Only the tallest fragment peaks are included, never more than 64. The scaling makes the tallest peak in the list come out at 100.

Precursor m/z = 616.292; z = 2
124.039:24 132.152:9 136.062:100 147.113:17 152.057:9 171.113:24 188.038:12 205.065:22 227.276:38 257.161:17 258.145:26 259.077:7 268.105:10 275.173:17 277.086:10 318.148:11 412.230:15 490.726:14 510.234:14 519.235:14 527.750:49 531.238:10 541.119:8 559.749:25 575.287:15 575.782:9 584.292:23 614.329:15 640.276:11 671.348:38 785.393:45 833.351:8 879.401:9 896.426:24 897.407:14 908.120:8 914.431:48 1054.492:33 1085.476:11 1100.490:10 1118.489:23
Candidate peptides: {"IGM[Oxidation]ENGTTHQK": "99%"}
Matched intensity: 63%
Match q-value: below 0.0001
Measured neutral mass: 1230.569 Da
Matched peaks: 147.113 y1 | 275.173 y2 | 412.230 y3 | 614.329 y5 | 671.348 y6 | 785.393 y7 | 914.431 y8 | 531.238 y9^2+ | 1118.489 y10 | 559.749 y10^2+ | 171.113 b2 | 318.148 b3 | 1085.476 b10 | 257.161 y2-H2O | 258.145 y2-NH3 | 896.426 y8-H2O | 897.407 y8-NH3 | 1054.492 y10-CH4SO | 1100.490 y10-H2O | 527.750 y10-CH4SO^2+ | 584.292 parent-CH4SO^2+ | 205.065 int. GM[Oxidation] | 259.077 int. M[Oxidation]E-H2O | 277.086 int. M[Oxidation]E

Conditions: Proteolytic enzyme: trypsin. Precursors were fragmented using HCD.